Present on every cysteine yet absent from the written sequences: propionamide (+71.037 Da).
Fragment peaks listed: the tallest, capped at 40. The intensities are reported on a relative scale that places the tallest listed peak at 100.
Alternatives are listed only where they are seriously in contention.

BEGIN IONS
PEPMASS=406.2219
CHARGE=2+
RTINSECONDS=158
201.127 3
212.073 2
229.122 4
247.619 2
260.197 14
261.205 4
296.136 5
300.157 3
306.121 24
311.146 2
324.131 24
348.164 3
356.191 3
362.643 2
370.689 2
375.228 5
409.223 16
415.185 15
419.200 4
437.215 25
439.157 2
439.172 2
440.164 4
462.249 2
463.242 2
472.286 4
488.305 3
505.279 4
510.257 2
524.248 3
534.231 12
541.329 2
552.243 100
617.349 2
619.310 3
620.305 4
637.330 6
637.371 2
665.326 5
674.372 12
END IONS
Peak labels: y2 +IK at 260.20, y3 +D at 375.23, y4 +I at 488.31, y5 +E at 617.35, y6 +G at 674.37, b3 +HGE at 324.13, b4 +I at 437.22, b5 +D at 552.24, b6 +I at 665.33, b3-H2O at 306.12, b4-H2O at 419.20, b5-H2O at 534.23, a3 at 296.14, a4 at 409.22, a5 at 524.25, a6 at 637.33, internal GEI at 300.16, internal GEID at 415.19
Peptide matches:
1. HGEIDIK, probability 99%
Modifications: none; Formula: C35H58N10O12; Precursor mass error: +7.0 ppm; Matched intensity: 83%; Protein match: Synapsin-1 (SYN1, P17600); Species: Homo sapiens

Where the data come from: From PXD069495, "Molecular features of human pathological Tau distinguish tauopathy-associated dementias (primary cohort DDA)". Origin (species): Homo sapiens. Recorded for this sample: material: cerebral cortex; clinical group: Alzheimer disease; extract: sarkosyl-insoluble fraction. For digestion, trypsin was used. Spectra from timsTOF Pro.